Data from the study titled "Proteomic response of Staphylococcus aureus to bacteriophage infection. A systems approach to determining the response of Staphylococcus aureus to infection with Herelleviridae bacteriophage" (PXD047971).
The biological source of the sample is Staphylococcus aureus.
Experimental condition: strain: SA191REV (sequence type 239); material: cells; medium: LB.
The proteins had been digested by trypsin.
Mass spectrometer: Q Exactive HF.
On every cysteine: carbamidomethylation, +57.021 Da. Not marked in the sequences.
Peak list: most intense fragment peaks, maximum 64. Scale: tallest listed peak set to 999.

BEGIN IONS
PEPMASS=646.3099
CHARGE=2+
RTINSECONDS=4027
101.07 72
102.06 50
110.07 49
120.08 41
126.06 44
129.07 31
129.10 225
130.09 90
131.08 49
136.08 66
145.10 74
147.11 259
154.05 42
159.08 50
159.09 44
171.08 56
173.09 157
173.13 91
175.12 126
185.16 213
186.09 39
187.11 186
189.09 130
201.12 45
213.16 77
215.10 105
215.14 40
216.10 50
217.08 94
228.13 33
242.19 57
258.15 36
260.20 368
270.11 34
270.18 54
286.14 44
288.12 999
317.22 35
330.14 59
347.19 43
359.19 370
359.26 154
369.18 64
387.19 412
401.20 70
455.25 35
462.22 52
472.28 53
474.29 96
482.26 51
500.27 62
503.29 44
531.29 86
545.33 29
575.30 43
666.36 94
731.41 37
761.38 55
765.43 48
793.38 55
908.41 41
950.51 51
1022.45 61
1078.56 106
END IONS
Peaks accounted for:
147.11  y1
347.19  y3
462.22  y4
575.30  y5
761.38  y6
217.08  b2
129.10  y1-18
130.09  y1-17
258.15  y2-18
189.09  a2
102.06  E immonium
159.09  W immonium
Peptide: SESGAVWLDAEK
Reliability: 0.90
Mods: none
Calculated monoisotopic mass: 1290.6092 Da
Precursor mass error: -3.1 ppm
Share of listed intensity explained: 17%
Bonds covered: 6 of 11
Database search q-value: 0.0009
Protein match: Tyrosine--tRNA ligase (tyrS, Q99TD5)
Protein's organism: Staphylococcus aureus
Measured neutral mass: 1290.605 Da
Residues the ladder does not order: S1-E2, S3-V6, A10-E11
Likely co-fragmented peptide: SAINDFDLNER [z=2] - b2 159.08, y1 175.12, y4 531.29, y6 793.38, y7 908.41, y8 1022.45